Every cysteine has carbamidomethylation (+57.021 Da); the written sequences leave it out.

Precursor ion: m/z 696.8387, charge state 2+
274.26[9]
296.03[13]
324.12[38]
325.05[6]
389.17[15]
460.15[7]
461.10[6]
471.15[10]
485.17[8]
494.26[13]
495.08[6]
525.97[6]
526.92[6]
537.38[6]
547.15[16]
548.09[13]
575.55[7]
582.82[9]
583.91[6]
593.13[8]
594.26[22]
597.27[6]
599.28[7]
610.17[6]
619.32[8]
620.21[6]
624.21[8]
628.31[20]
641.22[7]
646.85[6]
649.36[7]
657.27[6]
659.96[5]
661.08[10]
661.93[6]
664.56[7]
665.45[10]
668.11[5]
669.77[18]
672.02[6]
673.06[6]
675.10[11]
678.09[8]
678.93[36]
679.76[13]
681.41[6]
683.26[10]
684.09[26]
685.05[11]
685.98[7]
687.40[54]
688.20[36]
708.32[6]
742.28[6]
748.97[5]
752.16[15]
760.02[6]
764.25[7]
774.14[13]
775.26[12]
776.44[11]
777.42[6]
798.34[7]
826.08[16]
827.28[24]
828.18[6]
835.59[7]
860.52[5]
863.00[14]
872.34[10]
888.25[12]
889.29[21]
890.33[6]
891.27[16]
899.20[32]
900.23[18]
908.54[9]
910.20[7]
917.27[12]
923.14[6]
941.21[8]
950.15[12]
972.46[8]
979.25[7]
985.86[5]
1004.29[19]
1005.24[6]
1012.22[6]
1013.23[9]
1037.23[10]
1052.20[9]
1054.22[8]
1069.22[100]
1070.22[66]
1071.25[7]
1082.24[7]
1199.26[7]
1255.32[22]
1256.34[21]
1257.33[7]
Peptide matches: {"HWGIFTFDGNAK": "99%"}
Elemental formula: C66H89N17O17
Calculated mass: 1391.6622 Da
Precursor mass error: +0.4 ppm
Matched intensity: 39%
Bonds covered: 8 of 11
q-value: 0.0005
Organism: Ceratopteris richardii
Neutral mass: 1391.663 Da
Fragment ions: 296.03 = a2, 324.12 = b2, 389.17 = y4, 494.26 = b4, 628.31 = y11²⁺, 641.22 = b5, 687.40 = prec-H2O²⁺, 742.28 = b6, 752.16 = y7, 889.29 = b7, 890.33 = b7+i, 899.20 = y8, 900.23 = y8+i, 1004.29 = b8, 1005.24 = b8+i, 1012.22 = y9, 1069.22 = y10, 1070.22 = y10+i, 1255.32 = y11, 1256.34 = y11+i

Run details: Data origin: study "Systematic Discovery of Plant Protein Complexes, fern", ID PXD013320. Taxonomy: Ceratopteris richardii. Experimental condition: run type: fraction series; material: frond extract; extract: native extract, size exclusion chromatography. Protein cleavage by trypsin. The measurements were made on Orbitrap Fusion. Fragments were measured at unit resolution, so match them within 0.5 m/z.